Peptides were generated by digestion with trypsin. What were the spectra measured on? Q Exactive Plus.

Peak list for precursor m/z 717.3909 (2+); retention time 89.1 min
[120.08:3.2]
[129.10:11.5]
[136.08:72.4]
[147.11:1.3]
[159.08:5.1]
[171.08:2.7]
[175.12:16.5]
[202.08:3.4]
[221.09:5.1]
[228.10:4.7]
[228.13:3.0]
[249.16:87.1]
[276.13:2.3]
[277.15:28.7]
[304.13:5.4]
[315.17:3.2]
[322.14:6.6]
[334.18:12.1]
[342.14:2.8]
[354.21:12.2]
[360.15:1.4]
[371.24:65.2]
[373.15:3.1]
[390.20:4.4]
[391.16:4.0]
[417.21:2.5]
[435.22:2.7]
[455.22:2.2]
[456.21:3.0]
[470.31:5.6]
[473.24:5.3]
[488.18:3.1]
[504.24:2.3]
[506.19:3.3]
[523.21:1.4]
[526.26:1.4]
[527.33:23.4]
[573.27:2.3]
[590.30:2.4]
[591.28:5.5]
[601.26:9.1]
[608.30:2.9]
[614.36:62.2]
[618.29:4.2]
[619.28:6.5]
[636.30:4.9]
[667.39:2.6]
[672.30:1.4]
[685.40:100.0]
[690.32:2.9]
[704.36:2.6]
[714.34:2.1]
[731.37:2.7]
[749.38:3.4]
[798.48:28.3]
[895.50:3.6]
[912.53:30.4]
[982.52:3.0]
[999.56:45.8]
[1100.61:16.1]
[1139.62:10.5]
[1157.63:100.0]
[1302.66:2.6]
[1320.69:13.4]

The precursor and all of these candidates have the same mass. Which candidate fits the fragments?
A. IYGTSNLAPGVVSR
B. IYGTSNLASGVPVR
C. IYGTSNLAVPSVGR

B, i.e. IYGTSNLASGVPVR. Looking at matched b and y ions, we get 14 for A, 17 for B and 14 for C.

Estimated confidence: secure, 99%
Annotated peaks:
m/z 1157.63: y12
m/z 685.40: y7
m/z 249.16: a2
m/z 136.08: immonium Y
m/z 371.24: y3
m/z 614.36: y6
m/z 999.56: y10
m/z 912.53: y9
m/z 277.15: b2
m/z 798.48: y8
m/z 527.33: y5
m/z 175.12: y1
m/z 1100.61: y11
m/z 1320.69: y13
m/z 354.21: y3-NH3
m/z 334.18: b3
m/z 1139.62: y12-H2O
m/z 322.14: int(YGT)
m/z 619.28: b6-NH3
m/z 470.31: y4
m/z 304.13: int(YGT-H2O)
m/z 159.08: int(GT)
m/z 221.09: int(YG)
m/z 636.30: b6
m/z 618.29: b6-H2O
m/z 895.50: y9-NH3
m/z 749.38: b7
m/z 202.08: int(SN)
m/z 315.17: int(SNL)
m/z 228.13: int(NL)
m/z 608.30: a6
m/z 435.22: b4
m/z 731.37: b7-H2O
m/z 667.39: y7-H2O
m/z 417.21: b4-H2O
m/z 504.24: b5-H2O
m/z 360.15: int(GTSN)